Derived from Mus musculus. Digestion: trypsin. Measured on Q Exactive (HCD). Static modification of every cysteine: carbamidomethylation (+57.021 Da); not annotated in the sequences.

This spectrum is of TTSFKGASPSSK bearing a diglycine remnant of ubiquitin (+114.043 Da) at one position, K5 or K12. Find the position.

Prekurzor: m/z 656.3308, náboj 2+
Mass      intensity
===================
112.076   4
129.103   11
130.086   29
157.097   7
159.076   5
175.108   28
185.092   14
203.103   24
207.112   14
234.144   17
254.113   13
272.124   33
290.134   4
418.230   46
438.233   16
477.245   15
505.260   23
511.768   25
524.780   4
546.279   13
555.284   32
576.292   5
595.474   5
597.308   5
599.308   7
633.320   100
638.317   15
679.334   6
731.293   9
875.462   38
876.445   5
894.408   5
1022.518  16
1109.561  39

The site of modification is K5; the peptide is TTSFK[+114.0429]GASPSSK. For y4 at 418.230, y5 at 505.260 and y7 at 633.320, K5 gives a match and placement on K12 gives none.

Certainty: 99%
Peak assignments: 234.14 y2; 418.23 y4; 505.26 y5; 576.29 y6; 633.32 y7; 875.46 y8; 438.23 y8++; 1022.52 y9; 511.77 y9++; 1109.56 y10; 555.28 y10++; 203.10 b2; 290.13 b3; 679.33 b5; 129.10 y1-H2O; 130.09 y1-NH3; 546.28 y10-H2O++; 185.09 b2-H2O; 272.12 b3-H2O; 175.11 a2; 159.08 internal-AS; 477.25 internal-SFK[+114.0429]